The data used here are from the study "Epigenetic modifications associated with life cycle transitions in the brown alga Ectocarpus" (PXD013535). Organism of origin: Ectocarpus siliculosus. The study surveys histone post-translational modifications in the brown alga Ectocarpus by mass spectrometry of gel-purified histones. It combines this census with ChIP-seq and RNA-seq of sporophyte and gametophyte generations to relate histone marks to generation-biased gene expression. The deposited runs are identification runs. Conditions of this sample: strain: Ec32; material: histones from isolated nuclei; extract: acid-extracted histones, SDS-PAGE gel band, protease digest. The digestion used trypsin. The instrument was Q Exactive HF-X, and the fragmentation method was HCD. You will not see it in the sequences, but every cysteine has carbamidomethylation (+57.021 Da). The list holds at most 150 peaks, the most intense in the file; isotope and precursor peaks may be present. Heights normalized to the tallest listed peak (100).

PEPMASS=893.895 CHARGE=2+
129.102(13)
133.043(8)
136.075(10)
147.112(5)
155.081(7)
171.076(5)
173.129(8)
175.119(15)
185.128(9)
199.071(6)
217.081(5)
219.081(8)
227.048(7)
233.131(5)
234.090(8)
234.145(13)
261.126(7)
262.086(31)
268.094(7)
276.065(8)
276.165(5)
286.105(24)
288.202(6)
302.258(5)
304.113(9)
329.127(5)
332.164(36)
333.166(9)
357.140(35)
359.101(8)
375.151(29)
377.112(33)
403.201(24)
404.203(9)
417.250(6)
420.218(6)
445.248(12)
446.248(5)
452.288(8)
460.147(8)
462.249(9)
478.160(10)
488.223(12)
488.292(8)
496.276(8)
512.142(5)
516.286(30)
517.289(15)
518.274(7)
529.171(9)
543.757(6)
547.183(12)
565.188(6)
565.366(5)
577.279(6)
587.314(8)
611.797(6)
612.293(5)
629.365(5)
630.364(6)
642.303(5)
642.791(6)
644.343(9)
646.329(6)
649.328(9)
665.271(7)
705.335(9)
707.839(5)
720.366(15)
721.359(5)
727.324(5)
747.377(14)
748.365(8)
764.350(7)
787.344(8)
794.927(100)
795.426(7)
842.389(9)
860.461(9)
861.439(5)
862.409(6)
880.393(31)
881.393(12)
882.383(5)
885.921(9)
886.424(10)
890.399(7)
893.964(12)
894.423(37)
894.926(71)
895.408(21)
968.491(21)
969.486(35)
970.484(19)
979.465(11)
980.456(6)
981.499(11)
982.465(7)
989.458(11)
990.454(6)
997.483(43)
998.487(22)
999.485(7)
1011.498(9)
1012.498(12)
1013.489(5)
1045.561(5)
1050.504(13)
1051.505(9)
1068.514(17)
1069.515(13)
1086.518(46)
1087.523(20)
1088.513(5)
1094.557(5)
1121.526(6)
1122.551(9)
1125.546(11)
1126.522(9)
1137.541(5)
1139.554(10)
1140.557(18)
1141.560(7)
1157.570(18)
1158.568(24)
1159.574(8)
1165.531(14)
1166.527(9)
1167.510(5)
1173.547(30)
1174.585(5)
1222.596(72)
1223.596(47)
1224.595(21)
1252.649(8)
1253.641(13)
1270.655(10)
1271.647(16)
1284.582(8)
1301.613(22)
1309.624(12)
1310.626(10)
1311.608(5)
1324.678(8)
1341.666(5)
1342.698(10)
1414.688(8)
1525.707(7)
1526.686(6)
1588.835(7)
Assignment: TCDTSPGAPLCMYVSK
Chance of being right: 99%
PTMs: only the fixed ones; Elemental formula: C74H119N19O26S3; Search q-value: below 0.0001; Stretches of unproven order: T1-C2, P9-L10, C11-M12, Y13-V14
Matched peaks: y1 at 147.11, y2 at 234.15, y4 at 496.28, y6 at 787.34, y8 at 997.48, y9 at 1068.51, y10 at 1125.55, y11 at 1222.60, y11++ at 611.80, y12 at 1309.62, y14 at 1525.71, b2 at 262.09, b3 at 377.11, b4 at 478.16, b5 at 565.19, y1-H2O at 129.10, y8-H2O at 979.47, y8-NH3 at 980.46, y9-H2O at 1050.50, b3-H2O at 359.10, b4-H2O at 460.15, b5-H2O at 547.18, a2 at 234.09, internal-DTS-H2O at 286.11, internal-DTS at 304.11, internal-PLCMYV at 764.35, Imm-C(cam) at 133.04, Imm-Y at 136.08, y11++ M+1 at 612.29, y8 M+1 at 998.49, y8 M+2 at 999.49, y9-H2O M+1 at 1051.51, y9 M+1 at 1069.52, y11 M+1 at 1223.60, y11 M+2 at 1224.60, y12 M+1 at 1310.63